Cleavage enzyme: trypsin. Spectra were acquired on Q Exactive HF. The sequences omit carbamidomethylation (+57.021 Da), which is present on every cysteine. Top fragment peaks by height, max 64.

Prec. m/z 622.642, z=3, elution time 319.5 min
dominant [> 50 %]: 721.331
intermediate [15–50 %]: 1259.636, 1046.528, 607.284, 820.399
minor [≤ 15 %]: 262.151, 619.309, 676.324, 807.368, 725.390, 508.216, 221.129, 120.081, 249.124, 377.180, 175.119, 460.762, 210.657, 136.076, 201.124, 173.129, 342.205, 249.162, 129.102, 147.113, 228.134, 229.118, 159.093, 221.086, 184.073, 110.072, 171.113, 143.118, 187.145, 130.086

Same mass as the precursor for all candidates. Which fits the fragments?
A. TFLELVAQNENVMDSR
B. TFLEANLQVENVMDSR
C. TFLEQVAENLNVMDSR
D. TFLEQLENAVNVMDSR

TFLEQLENAVNVMDSR, labeled D.

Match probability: 0.99
Marked peaks: imm F = 120.081, int(AV-CO) = 143.118, int(AV) = 171.113, y1 = 175.119, a2 = 221.129, b2 = 249.124, y2 = 262.151, y3 = 377.180, y4 = 508.216, y5 = 607.284, b5 = 619.309, y6 = 721.331, y7 = 820.399, b9 = 1046.528, b11 = 1259.636